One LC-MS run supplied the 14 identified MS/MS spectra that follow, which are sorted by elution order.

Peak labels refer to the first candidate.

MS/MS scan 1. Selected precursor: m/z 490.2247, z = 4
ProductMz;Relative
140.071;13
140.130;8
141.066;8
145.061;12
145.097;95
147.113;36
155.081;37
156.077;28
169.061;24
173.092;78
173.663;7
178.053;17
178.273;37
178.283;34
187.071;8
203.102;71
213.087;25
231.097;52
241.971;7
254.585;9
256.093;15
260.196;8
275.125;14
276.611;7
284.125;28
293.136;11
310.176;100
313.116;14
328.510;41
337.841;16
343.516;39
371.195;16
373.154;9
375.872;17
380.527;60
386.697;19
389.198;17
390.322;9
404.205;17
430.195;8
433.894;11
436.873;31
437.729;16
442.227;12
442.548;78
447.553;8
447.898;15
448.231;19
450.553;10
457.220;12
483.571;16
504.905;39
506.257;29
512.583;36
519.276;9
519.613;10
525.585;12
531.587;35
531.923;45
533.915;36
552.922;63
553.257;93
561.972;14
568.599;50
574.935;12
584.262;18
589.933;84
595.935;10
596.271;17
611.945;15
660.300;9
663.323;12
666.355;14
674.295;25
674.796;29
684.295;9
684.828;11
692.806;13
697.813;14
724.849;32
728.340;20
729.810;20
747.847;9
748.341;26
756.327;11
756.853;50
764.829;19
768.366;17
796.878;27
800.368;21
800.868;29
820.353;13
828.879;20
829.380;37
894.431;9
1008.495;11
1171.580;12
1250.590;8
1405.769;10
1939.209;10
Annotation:
147.113 → y1
310.176 → y2
666.355 → y5
1008.495 → y10
684.828 → y13++
728.340 → y14++
756.853 → y15++
504.905 → y15+++
800.368 → y16++
533.915 → y16+++
828.879 → y17++
552.922 → y17+++
595.935 → y18+++
173.092 → b2
724.849 → y15-CH4SO++
747.847 → y15-H2O++
748.341 → y15-NH3++
768.366 → y16-CH4SO++
796.878 → y17-CH4SO++
155.081 → b2-H2O
284.125 → b3-H2O
829.380 → b9-CH4SO
145.097 → a2
553.257 → y17+++ iso1
596.271 → y18+++ iso1
800.868 → y16++ iso1
Top hit: ATEGSGSM(ox)RGGGGGNAREYK, 0.99
Modifications: oxidation on M8
Formula: C76H124N28O31S
Monoisotopic mass: 1956.8708 Da
Taxon: Homo sapiens
Precursor neutral mass: 1956.870 Da

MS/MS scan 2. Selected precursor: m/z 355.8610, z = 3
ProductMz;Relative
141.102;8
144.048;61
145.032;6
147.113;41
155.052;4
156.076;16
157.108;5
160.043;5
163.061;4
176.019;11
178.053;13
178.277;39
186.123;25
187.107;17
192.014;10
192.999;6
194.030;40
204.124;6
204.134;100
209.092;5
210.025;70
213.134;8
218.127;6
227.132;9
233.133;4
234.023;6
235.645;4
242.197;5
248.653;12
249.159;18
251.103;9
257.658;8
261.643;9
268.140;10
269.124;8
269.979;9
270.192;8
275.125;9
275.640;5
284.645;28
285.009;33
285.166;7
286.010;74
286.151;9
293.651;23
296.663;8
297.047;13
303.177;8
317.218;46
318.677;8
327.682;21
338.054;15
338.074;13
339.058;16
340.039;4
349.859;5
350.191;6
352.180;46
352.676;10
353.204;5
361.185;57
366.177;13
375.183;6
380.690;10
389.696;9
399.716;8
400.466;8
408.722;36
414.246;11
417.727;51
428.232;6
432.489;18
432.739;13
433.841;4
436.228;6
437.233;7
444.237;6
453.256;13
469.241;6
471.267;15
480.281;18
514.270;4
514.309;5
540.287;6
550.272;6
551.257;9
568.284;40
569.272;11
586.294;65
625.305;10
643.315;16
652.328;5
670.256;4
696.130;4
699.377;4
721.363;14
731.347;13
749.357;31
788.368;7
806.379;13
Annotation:
147.113 → y1
204.134 → y2
317.218 → y3
480.281 → y4
652.328 → y6
286.151 → b2
414.246 → b3
471.267 → b4
586.294 → b5
293.651 → b5++
749.357 → b6
375.183 → b6++
186.123 → y2-H2O
187.107 → y2-NH3
268.140 → b2-H2O
269.124 → b2-NH3
453.256 → b4-H2O
227.132 → b4-H2O++
568.284 → b5-H2O
569.272 → b5-NH3
284.645 → b5-H2O++
731.347 → b6-H2O
366.177 → b6-H2O++
721.363 → a6
349.859 → prec-H2O+++
350.191 → prec-H2O+++ iso1
Top hit: ERKGDYLGK, 0.99
Modifications: none
Formula: C46H76N14O15
Monoisotopic mass: 1064.5615 Da
Precursor neutral mass: 1064.561 Da

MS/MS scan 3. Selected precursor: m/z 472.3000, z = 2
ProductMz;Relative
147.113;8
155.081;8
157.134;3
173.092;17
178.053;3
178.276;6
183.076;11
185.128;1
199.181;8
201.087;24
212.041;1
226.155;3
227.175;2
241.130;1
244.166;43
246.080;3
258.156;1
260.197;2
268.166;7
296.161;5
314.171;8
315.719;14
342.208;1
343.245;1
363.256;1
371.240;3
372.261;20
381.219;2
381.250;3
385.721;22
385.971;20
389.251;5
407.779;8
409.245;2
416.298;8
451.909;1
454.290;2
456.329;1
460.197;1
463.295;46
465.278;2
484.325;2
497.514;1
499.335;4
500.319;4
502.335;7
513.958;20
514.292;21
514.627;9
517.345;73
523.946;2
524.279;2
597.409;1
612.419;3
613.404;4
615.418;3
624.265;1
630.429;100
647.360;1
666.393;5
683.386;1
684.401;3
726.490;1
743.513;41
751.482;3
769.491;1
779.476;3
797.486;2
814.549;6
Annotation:
147.113 → y1
260.197 → y2
416.298 → y3
517.345 → y4
630.429 → y5
315.719 → y5++
743.513 → y6
372.261 → y6++
814.549 → y7
407.779 → y7++
201.087 → b2
314.171 → b3
684.401 → b6
797.486 → b7
499.335 → y4-H2O
500.319 → y4-NH3
612.419 → y5-H2O
613.404 → y5-NH3
726.490 → y6-NH3
363.256 → y6-H2O++
183.076 → b2-H2O
296.161 → b3-H2O
409.245 → b4-H2O
666.393 → b6-H2O
779.476 → b7-H2O
173.092 → a2
769.491 → a7
463.295 → prec-H2O++
157.134 → AI-CO internal
185.128 → AI internal
199.181 → II-CO internal
227.175 → II internal
258.156 → TR internal
371.240 → ITR internal
484.325 → IITR internal
Top hit: EAIITRIK, 0.99
Modifications: none
Formula: C42H78N12O12
Monoisotopic mass: 942.5862 Da
Taxon: Homo sapiens
Precursor neutral mass: 942.585 Da

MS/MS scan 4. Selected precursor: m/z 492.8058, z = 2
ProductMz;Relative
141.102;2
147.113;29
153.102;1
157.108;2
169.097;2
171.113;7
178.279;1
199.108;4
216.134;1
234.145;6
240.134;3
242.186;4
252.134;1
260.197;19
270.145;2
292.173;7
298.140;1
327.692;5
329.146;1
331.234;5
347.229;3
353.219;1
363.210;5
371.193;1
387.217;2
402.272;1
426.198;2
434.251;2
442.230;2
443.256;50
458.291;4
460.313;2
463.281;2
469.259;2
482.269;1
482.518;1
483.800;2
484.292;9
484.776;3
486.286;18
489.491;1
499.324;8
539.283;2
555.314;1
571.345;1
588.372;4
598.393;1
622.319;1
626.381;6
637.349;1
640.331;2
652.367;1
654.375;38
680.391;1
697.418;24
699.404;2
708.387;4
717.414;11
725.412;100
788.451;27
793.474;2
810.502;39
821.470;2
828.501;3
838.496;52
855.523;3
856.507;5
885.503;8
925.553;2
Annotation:
147.113 → y1
260.197 → y2
331.234 → y3
402.272 → y4
499.324 → y5
598.393 → y6
828.501 → y8
387.217 → b3
486.286 → b4
292.173 → b5++
654.375 → b6
327.692 → b6++
725.412 → b7
363.210 → b7++
838.496 → b8
242.186 → y2-H2O
469.259 → b4-NH3
637.349 → b6-NH3
708.387 → b7-NH3
821.470 → b8-NH3
458.291 → a4
626.381 → a6
697.418 → a7
810.502 → a8
483.800 → prec-H2O++
484.292 → prec-NH3++
141.102 → PA-CO internal
169.097 → PA internal
240.134 → PAA internal
353.219 → PAAL internal
Top hit: RMVVPAALK, 0.99
Modifications: none
Formula: C44H81N13O10S
Monoisotopic mass: 983.5950 Da
Precursor neutral mass: 983.597 Da
Another precursor seems to contribute: TPAEQLLSK/2 at m/z 493.78, with b2 199.108, y2 234.145, b3 270.145, y3 347.229, y4 460.313, y5 588.372, b6 640.331, y6 717.414, y7 788.451, y8 885.503

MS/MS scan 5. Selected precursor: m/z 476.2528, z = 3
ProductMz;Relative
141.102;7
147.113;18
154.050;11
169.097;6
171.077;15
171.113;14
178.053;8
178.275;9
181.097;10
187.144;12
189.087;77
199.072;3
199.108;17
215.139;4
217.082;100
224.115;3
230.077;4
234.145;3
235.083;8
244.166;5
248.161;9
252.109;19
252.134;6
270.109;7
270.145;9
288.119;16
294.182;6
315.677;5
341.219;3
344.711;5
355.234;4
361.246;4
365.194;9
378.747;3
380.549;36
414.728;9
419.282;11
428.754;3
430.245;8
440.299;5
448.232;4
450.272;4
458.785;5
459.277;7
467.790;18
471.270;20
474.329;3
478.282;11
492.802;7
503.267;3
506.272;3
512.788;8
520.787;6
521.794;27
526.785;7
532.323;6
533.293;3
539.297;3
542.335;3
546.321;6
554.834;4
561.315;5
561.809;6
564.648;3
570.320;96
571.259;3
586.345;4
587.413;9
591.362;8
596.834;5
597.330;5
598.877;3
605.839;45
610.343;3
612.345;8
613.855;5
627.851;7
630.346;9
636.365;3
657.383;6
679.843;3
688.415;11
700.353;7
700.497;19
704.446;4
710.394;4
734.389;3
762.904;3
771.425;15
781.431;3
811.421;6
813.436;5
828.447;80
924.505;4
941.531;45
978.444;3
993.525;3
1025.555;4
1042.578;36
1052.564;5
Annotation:
147.113 → y1
430.245 → y3
586.345 → y4
657.383 → y5
771.425 → y6
828.447 → y7
414.728 → y7++
941.531 → y8
471.270 → y8++
1042.578 → y9
521.794 → y9++
570.320 → y10++
380.549 → y10+++
605.839 → y11++
217.082 → b2
288.119 → b3
811.421 → y7-NH3
924.505 → y8-NH3
1025.555 → y9-NH3
512.788 → y9-H2O++
561.315 → y10-H2O++
561.809 → y10-NH3++
596.834 → y11-H2O++
597.330 → y11-NH3++
199.072 → b2-H2O
270.109 → b3-H2O
189.087 → a2
141.102 → AP-CO internal
169.097 → AP internal
171.113 → IG internal
181.097 → PT-H2O internal
187.144 → TI-CO internal
199.108 → PT internal
215.139 → TI internal
252.134 → APT-H2O internal
270.145 → APT internal
Top hit: SEAPTIGNARPWK, 0.99
Modifications: none
Formula: C63H99N19O19
Monoisotopic mass: 1425.7365 Da
Taxon: Homo sapiens
Precursor neutral mass: 1425.737 Da

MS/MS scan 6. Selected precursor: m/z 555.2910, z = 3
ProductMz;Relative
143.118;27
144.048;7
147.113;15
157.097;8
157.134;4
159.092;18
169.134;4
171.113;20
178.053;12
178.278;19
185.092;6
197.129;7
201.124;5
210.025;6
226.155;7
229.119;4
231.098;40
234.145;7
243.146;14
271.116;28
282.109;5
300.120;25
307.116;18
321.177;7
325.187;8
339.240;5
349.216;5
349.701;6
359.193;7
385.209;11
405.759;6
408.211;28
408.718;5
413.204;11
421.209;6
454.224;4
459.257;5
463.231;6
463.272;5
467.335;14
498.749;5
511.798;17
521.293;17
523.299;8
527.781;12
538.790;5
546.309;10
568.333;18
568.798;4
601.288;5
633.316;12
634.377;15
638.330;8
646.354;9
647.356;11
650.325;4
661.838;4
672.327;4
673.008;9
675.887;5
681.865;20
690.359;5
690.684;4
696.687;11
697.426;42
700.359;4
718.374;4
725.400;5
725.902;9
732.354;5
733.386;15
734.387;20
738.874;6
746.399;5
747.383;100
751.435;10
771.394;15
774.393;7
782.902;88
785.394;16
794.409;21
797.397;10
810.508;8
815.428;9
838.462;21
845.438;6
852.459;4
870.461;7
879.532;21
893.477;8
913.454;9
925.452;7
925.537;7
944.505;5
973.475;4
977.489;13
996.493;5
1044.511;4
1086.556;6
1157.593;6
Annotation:
147.113 → y1
234.145 → y2
321.177 → y3
408.211 → y4
521.293 → y5
634.377 → y6
794.409 → y7
893.477 → y8
681.865 → y12++
747.383 → y13++
782.902 → y14++
171.113 → b2
771.394 → b7
870.461 → b8
738.874 → y13-NH3++
774.393 → y14-NH3++
852.459 → b8-H2O
143.118 → a2
Top hit: VAMNRAQVC(cam)LISSSK, 0.99
Modifications: carbamidomethylation on C9
Formula: C68H122N22O22S2
Monoisotopic mass: 1662.8545 Da
Precursor neutral mass: 1662.851 Da

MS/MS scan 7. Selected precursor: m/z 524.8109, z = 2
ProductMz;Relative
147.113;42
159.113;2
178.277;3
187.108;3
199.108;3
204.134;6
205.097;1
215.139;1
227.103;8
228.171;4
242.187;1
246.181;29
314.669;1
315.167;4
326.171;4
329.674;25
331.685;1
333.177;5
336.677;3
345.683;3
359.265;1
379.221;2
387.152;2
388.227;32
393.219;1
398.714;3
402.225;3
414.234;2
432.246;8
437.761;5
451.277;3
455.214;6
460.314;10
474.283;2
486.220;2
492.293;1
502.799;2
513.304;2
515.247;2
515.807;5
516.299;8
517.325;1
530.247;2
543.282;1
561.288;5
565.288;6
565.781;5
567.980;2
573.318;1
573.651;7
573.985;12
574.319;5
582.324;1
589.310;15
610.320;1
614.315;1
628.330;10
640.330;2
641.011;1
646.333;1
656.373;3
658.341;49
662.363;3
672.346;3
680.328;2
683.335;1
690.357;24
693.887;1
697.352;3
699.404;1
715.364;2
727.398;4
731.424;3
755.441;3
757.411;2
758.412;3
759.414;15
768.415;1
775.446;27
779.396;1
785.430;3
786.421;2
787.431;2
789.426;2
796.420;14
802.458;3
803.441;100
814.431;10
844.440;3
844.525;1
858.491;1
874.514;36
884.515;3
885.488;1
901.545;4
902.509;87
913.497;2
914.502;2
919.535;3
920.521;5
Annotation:
147.113 → y1
246.181 → y2
359.265 → y3
460.314 → y4
844.525 → y7
901.545 → y8
451.277 → y8++
205.097 → b2
474.283 → b4
589.310 → b5
690.357 → b6
345.683 → b6++
803.441 → b7
402.225 → b7++
902.509 → b8
228.171 → y2-H2O
672.346 → b6-H2O
336.677 → b6-H2O++
785.430 → b7-H2O
786.421 → b7-NH3
393.219 → b7-H2O++
885.488 → b8-NH3
662.363 → a6
775.446 → a7
874.514 → a8
515.807 → prec-H2O++
516.299 → prec-NH3++
215.139 → TI internal
Top hit: FGLRDTIVK, 0.99
Modifications: none
Formula: C48H81N13O13
Monoisotopic mass: 1047.6077 Da
Taxon: Homo sapiens
Precursor neutral mass: 1047.607 Da
Another precursor seems to contribute: IKGDVDVSVPEVEGK/3 at m/z 524.28, with y2 204.134, b2 242.187, y3 333.177, b4 414.234, y4 432.246, b5 513.304, y5 561.288, b6 628.330, y6 658.341, b7 727.398, y7 757.411, b8 814.431, y8 844.440, b9 913.497

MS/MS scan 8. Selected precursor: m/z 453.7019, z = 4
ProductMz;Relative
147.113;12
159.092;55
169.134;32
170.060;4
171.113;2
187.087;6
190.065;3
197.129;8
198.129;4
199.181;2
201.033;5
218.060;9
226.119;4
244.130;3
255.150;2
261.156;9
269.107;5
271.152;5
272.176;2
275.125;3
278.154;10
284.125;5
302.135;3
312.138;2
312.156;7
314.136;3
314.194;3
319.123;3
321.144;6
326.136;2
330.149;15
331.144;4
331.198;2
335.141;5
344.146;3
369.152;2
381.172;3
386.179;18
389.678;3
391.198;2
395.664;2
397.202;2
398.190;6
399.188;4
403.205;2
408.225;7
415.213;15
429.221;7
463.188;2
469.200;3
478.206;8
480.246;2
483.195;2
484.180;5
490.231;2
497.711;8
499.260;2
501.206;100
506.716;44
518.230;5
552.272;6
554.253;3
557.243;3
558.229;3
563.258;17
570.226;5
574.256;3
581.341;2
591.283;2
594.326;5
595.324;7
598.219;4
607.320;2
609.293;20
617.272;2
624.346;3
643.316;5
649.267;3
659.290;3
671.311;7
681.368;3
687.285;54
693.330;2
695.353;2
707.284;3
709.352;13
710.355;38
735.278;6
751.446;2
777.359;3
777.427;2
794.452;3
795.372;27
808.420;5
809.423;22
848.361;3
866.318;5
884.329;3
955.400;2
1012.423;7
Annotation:
147.113 → y1
278.154 → y2
415.213 → y3
552.272 → y4
609.293 → y5
795.372 → y6
398.190 → y6++
955.400 → y7
478.206 → y7++
1012.423 → y8
506.716 → y8++
563.258 → y9++
271.152 → b2
386.179 → b3
501.206 → b4
687.285 → b5
344.146 → b5++
397.202 → y3-H2O
389.678 → y6-NH3++
369.152 → b3-NH3
483.195 → b4-H2O
484.180 → b4-NH3
335.141 → b5-H2O++
659.290 → a5
171.113 → LG internal
190.065 → GC(cam)-CO internal
218.060 → GC(cam) internal
269.107 → HM internal
275.125 → HH internal
331.144 → LGC(cam) internal
463.188 → GHHM internal
518.230 → WGHH internal
159.092 → immonium W
Top hit: RNDDWLGC(cam)WGHHMK, 0.99
Modifications: carbamidomethylation on C8
Formula: C78H110N26O21S2
Monoisotopic mass: 1810.7780 Da
Precursor neutral mass: 1810.778 Da

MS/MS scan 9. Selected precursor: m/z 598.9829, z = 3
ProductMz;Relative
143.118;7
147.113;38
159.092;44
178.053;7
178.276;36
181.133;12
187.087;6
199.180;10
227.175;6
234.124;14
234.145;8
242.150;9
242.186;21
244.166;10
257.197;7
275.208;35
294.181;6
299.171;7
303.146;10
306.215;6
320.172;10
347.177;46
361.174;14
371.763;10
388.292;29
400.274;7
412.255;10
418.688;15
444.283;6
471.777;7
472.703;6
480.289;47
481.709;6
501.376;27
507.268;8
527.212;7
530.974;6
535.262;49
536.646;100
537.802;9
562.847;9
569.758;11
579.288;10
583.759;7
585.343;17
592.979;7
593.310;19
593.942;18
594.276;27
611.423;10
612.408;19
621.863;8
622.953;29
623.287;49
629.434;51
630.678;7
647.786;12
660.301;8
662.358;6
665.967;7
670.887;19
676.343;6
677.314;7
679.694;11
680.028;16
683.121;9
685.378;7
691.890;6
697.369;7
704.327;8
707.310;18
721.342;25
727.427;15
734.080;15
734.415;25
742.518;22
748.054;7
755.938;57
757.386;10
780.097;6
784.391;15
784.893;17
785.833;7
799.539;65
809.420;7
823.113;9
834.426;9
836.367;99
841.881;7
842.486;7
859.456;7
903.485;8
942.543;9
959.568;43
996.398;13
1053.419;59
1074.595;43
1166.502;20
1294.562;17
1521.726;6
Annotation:
147.113 → y1
275.208 → y2
388.292 → y3
501.376 → y4
629.434 → y5
742.518 → y6
371.763 → y6++
799.539 → y7
400.274 → y7++
959.568 → y8
480.289 → y8++
1074.595 → y9
537.802 → y9++
320.172 → b2
535.262 → b4
721.342 → b5
361.174 → b5++
836.367 → b6
418.688 → b6++
996.398 → b7
1053.419 → b8
527.212 → b8++
1166.502 → b9
583.759 → b9++
1294.562 → b10
647.786 → b10++
704.327 → b11++
257.197 → y2-H2O
612.408 → y5-NH3
942.543 → y8-NH3
471.777 → y8-NH3++
303.146 → b2-NH3
507.268 → a4
592.979 → prec-H2O+++
593.310 → prec-NH3+++
199.180 → IL-CO internal
227.175 → IL internal
242.150 → LQ internal
242.186 → LK internal
299.171 → GLQ internal
412.255 → GLQI internal
159.092 → immonium W
Top hit: YRNTWDC(cam)GLQILKK, 0.99
Modifications: carbamidomethylation on C7
Formula: C80H127N23O22S
Monoisotopic mass: 1793.9247 Da
Taxon: Homo sapiens
Precursor neutral mass: 1793.927 Da

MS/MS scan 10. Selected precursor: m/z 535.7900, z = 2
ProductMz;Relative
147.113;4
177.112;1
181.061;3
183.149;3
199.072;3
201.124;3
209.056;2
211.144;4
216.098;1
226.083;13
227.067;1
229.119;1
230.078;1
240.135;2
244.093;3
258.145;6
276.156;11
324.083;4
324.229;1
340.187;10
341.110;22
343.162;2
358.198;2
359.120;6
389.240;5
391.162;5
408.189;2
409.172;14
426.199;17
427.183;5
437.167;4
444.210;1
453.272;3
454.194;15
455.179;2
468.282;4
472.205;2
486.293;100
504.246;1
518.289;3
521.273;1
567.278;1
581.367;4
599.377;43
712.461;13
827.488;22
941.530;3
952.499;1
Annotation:
147.113 → y1
276.156 → y2
389.240 → y3
486.293 → y4
599.377 → y5
712.461 → y6
827.488 → y7
941.530 → y8
244.093 → b2
359.120 → b3
472.205 → b4
258.145 → y2-H2O
468.282 → y4-H2O
581.367 → y5-H2O
226.083 → b2-H2O
227.067 → b2-NH3
341.110 → b3-H2O
454.194 → b4-H2O
455.179 → b4-NH3
567.278 → b5-H2O
216.098 → a2
444.210 → a4
183.149 → LP-CO internal
201.124 → DL-CO internal
211.144 → LP internal
229.119 → DL internal
230.078 → ND internal
324.229 → LLP internal
340.187 → PLE internal
343.162 → NDL internal
453.272 → LPLE internal
Top hit: ENDLLPLEK, 0.99
Modifications: none
Formula: C47H79N11O17
Monoisotopic mass: 1069.5655 Da
Precursor neutral mass: 1069.565 Da

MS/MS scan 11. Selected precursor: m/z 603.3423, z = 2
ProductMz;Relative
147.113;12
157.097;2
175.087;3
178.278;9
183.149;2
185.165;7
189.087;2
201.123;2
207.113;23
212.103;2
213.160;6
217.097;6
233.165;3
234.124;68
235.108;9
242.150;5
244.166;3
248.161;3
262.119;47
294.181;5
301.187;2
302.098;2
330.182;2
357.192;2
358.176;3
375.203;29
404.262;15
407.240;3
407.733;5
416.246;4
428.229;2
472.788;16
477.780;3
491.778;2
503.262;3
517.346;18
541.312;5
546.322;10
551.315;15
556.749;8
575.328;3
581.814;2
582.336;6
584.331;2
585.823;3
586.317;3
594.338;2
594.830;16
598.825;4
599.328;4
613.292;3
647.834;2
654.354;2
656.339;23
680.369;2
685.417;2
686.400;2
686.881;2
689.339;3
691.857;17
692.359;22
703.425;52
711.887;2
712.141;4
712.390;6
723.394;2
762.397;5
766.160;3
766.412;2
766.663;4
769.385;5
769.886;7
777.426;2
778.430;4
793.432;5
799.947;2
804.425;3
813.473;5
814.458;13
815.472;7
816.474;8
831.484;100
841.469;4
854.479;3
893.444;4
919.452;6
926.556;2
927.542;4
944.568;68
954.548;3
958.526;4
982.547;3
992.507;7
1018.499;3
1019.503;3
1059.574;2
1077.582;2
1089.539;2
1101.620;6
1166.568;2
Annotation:
147.113 → y1
248.161 → y2
404.262 → y3
517.346 → y4
703.425 → y5
831.484 → y6
416.246 → y6++
944.568 → y7
472.788 → y7++
546.322 → y8++
262.119 → b2
375.203 → b3
503.262 → b4
689.339 → b5
958.526 → b7
1059.574 → b8
685.417 → y5-H2O
686.400 → y5-NH3
813.473 → y6-H2O
814.458 → y6-NH3
407.240 → y6-H2O++
407.733 → y6-NH3++
926.556 → y7-H2O
927.542 → y7-NH3
357.192 → b3-H2O
358.176 → b3-NH3
234.124 → a2
594.338 → prec-H2O++
594.830 → prec-NH3++
242.150 → IQ internal
428.229 → IQW internal
541.312 → IQWI internal
584.331 → QWIR internal
Top hit: NFIQWIRTK, 0.99
Modifications: none
Formula: C57H88N16O13
Monoisotopic mass: 1204.6717 Da
Taxon: Homo sapiens
Precursor neutral mass: 1204.670 Da

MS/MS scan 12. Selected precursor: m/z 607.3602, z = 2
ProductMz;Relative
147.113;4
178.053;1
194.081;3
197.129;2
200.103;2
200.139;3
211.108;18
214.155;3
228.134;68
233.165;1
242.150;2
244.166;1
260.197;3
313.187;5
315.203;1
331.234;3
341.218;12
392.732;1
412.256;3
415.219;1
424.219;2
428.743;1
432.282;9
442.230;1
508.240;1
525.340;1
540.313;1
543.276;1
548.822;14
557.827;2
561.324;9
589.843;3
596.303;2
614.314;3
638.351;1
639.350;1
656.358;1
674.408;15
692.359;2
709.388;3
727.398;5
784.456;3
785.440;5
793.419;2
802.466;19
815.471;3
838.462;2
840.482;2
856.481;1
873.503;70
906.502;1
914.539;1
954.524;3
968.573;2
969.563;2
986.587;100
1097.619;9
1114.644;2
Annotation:
147.113 → y1
260.197 → y2
331.234 → y3
432.282 → y4
561.324 → y5
674.408 → y6
802.466 → y7
873.503 → y8
986.587 → y9
1114.644 → y10
557.827 → y10++
228.134 → b2
341.218 → b3
412.256 → b4
540.313 → b5
954.524 → b9
784.456 → y7-H2O
785.440 → y7-NH3
392.732 → y7-H2O++
856.481 → y8-NH3
428.743 → y8-NH3++
968.573 → y9-H2O
969.563 → y9-NH3
1097.619 → y10-NH3
548.822 → y10-H2O++
211.108 → b2-NH3
200.139 → a2
200.103 → AQ internal
214.155 → QI-CO internal
242.150 → QI internal
313.187 → QIA internal
415.219 → LETA internal
442.230 → AQLE internal
Top hit: VQIAQLETALK, 0.99
Modifications: none
Formula: C54H96N14O17
Monoisotopic mass: 1212.7078 Da
Precursor neutral mass: 1212.706 Da

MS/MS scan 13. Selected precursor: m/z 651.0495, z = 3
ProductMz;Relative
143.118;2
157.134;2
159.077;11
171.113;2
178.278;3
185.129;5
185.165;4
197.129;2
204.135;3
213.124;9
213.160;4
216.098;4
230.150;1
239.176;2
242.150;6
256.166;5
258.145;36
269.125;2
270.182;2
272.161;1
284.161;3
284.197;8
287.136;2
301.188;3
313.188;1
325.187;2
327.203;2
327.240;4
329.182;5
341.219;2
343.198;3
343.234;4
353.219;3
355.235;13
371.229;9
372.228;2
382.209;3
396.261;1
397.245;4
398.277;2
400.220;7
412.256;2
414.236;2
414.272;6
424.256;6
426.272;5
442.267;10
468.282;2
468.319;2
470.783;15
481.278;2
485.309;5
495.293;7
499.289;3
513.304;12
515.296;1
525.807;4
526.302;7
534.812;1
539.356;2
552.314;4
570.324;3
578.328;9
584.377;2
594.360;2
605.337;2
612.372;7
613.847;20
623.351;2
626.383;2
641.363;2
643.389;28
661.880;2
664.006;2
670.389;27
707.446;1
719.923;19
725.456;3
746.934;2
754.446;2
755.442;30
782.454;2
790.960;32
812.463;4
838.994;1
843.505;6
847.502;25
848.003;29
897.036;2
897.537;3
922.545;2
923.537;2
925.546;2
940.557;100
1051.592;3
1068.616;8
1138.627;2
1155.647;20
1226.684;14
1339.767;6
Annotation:
204.135 → y2
643.389 → y6
843.505 → y8
940.557 → y9
470.783 → y9++
1068.616 → y10
534.812 → y10++
1155.647 → y11
578.328 → y11++
1226.684 → y12
613.847 → y12++
1339.767 → y13
670.389 → y13++
719.923 → y14++
755.442 → y15++
790.960 → y16++
847.502 → y17++
897.036 → y18++
925.546 → y19++
159.077 → b2
258.145 → b3
371.229 → b4
442.267 → b5
513.304 → b6
612.372 → b7
725.456 → b8
372.228 → y4-H2O
922.545 → y9-H2O
923.537 → y9-NH3
1051.592 → y10-NH3
525.807 → y10-H2O++
526.302 → y10-NH3++
1138.627 → y11-NH3
605.337 → y12-NH3++
661.880 → y13-NH3++
746.934 → y15-NH3++
782.454 → y16-NH3++
838.994 → y17-NH3++
353.219 → b4-H2O
424.256 → b5-H2O
495.293 → b6-H2O
594.360 → b7-H2O
707.446 → b8-H2O
230.150 → a3
343.234 → a4
414.272 → a5
485.309 → a6
584.377 → a7
143.118 → AV-CO internal
157.134 → LA-CO internal
171.113 → AV internal
185.129 → LA internal
185.165 → VL-CO internal
213.160 → VL internal
216.098 → SQ internal
242.150 → AAV internal
256.166 → LAA internal
269.125 → ASQ-H2O internal
270.182 → GVL internal
272.161 → LAS internal
284.197 → VLA internal
287.136 → ASQ internal
341.219 → GVLA internal
355.235 → VLAA internal
400.220 → LASQ internal
848.003 → y17++ iso1
897.537 → y18++ iso1
Top hit: TGVLAAVLASQPSIPRSVGK, 0.99
Modifications: none
Formula: C86H151N25O26
Monoisotopic mass: 1950.1262 Da
Taxon: Homo sapiens
Precursor neutral mass: 1950.127 Da

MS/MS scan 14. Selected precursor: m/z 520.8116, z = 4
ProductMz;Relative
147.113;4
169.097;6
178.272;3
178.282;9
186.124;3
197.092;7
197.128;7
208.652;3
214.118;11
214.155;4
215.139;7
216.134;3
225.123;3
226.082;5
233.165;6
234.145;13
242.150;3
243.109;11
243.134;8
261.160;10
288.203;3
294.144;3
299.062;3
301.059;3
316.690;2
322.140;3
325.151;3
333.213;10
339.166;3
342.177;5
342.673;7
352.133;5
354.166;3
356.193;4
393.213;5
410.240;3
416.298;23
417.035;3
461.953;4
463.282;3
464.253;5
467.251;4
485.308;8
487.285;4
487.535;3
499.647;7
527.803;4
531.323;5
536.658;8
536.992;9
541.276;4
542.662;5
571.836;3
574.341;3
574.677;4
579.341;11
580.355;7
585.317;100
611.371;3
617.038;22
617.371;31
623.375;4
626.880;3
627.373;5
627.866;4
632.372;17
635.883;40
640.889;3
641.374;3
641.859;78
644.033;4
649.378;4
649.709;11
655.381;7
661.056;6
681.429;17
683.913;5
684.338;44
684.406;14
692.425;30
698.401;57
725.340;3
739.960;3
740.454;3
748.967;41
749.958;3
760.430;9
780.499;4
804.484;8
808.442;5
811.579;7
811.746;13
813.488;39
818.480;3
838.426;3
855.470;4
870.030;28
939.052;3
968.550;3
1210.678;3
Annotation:
147.113 → y1
416.298 → y3
208.652 → y3++
531.323 → y4
632.372 → y5
316.690 → y5++
760.430 → y6
579.341 → y9++
635.883 → y10++
692.425 → y11++
461.953 → y11+++
748.967 → y12++
499.647 → y12+++
813.488 → y13++
542.662 → y13+++
870.030 → y14++
580.355 → y14+++
661.056 → y16+++
214.118 → b2
342.177 → b3
626.880 → y10-H2O++
627.373 → y10-NH3++
683.913 → y11-NH3++
739.960 → y12-H2O++
740.454 → y12-NH3++
804.484 → y13-H2O++
197.092 → b2-NH3
325.151 → b3-NH3
186.124 → a2
356.193 → NQL internal
Top hit: VNQLELILRQLQTDLRK, 0.99
Modifications: none
Formula: C91H162N28O27
Monoisotopic mass: 2079.2164 Da
Precursor neutral mass: 2079.217 Da

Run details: Organisms in this study: Homo sapiens and Mus musculus. The sample: genotype: JMJD5 catalytically dead mutant. Proteins were cut into peptides with trypsin. The spectra come from Orbitrap Fusion Lumos, and fragmentation was by HCD.